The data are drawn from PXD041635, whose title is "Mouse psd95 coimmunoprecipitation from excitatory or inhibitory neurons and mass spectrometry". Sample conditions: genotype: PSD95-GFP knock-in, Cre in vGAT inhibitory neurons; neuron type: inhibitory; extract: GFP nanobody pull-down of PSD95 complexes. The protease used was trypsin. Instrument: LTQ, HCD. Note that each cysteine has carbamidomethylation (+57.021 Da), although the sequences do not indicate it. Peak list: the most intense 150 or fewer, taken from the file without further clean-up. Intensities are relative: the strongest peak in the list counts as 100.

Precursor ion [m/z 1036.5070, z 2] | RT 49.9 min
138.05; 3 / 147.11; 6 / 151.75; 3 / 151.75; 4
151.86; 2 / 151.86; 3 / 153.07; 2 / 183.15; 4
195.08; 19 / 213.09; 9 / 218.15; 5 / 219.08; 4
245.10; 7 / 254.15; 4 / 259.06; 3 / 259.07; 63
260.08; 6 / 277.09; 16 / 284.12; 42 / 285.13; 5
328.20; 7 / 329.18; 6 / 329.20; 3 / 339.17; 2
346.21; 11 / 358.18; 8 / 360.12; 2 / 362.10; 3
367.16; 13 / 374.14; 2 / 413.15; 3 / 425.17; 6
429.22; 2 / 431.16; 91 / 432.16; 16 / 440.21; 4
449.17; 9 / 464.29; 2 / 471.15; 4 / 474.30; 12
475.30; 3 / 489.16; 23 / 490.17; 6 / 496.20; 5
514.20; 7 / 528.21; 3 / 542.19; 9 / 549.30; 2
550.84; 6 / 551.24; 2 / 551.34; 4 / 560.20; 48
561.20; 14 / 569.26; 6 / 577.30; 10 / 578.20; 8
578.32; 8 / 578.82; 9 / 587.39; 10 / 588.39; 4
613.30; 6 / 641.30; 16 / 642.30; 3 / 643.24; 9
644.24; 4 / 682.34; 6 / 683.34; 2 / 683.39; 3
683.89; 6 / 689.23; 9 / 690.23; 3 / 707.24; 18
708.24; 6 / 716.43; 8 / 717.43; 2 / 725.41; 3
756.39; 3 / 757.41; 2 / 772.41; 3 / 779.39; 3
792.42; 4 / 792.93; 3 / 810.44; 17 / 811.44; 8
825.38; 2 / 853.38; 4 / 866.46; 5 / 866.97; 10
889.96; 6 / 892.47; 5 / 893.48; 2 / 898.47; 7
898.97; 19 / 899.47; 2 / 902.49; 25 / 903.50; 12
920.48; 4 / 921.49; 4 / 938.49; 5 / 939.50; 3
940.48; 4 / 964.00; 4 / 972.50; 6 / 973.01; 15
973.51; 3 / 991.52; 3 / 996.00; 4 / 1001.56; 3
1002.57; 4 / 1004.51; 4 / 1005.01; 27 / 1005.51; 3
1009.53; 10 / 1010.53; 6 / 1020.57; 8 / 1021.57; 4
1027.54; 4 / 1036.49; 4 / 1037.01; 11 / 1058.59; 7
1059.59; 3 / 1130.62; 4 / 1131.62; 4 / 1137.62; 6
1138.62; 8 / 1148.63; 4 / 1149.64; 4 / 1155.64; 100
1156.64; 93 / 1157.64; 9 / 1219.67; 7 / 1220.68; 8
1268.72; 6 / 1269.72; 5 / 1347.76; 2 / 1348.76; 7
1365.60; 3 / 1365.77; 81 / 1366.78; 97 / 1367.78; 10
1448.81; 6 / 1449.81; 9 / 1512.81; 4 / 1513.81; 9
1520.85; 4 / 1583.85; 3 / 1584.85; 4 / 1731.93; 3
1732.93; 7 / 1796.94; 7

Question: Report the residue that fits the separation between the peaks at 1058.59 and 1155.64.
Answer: A gap of 97.05 fits proline (P), residue mass 97.05.

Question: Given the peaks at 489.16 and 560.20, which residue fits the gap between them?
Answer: The residue mass of alanine (A) is 71.04, which matches the gap of 71.04.

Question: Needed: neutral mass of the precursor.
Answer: Subtract 1.00728 from the m/z and multiply the result by 2: 2070.999 Da.

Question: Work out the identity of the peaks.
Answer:
ion	m/z
y1	147.11
y2	218.15
y3	346.21
y4	474.30
y5	587.39
y6	716.43
y8	902.49
y9	1001.56
y10	1058.59
y11	1155.64
y11^2	578.32
y12	1268.72
y13	1365.77
y13^2	683.39
y14	1512.81
y15	1583.85
y15^2	792.42
y17^2	898.47
b2	277.09
b3	374.14
b4	489.16
b5	560.20
b6	707.24
y3-18	328.20
y3-17	329.18
y11-18	1137.62
y11-17	1138.62
y13-18	1347.76
y14-64	1448.81
y17-64	1731.93
y17-64^2	866.46
y17-17^2	889.96
b2-64	213.09
b2-18	259.07
b4-64	425.17
b4-18	471.15
b5-64	496.20
b5-18	542.19
b6-64	643.24
b6-18	689.23
b8-64	853.38
p-64^2	1004.51
internal-AM(+15.99)	219.08
internal-M(+15.99)P	245.10
internal-PGV	254.15
internal-PDA	284.12
internal-M(+15.99)PL	358.18
internal-M(+15.99)PD	360.12
internal-AM(+15.99)PL	429.22
internal-M(+15.99)PDA	431.16
internal-PGVGE	440.21
internal-PLPGV	464.29
internal-PDAM(+15.99)P	528.21
internal-PGVGEE	569.26
internal-PDAM(+15.99)PL	641.30
b2-18 13C	260.08
internal-PDA 13C	285.13
y3-18 13C	329.20
internal-M(+15.99)PDA 13C	432.16
y4 13C	475.30
b4 13C	490.17
b5 13C	561.20
y11^2 13C	578.82
y5 13C	588.39
internal-PDAM(+15.99)PL 13C	642.30
b6-64 13C	644.24
b6-18 13C	690.23
b6 13C	708.24
y6 13C	717.43
y15^2 13C	792.93
y17-64^2 13C	866.97
y8 13C	903.50
y9 13C	1002.57
y10 13C	1059.59
y11 13C	1156.64
y11 13C2	1157.64
y12 13C	1269.72
y13 13C	1366.78
y13 13C2	1367.78
y14-64 13C	1449.81
y15 13C	1584.85
y17-64 13C	1732.93

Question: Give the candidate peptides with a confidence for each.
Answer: (+42.01)-SM(+15.99)PDAM(+15.99)PLPGVGEELKQAK
Confidence in the match: 0.99

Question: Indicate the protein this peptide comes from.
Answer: S-adenosylhomocysteine hydrolase-like protein 1 (Ahcyl1, Q80SW1), residues 2 to 20.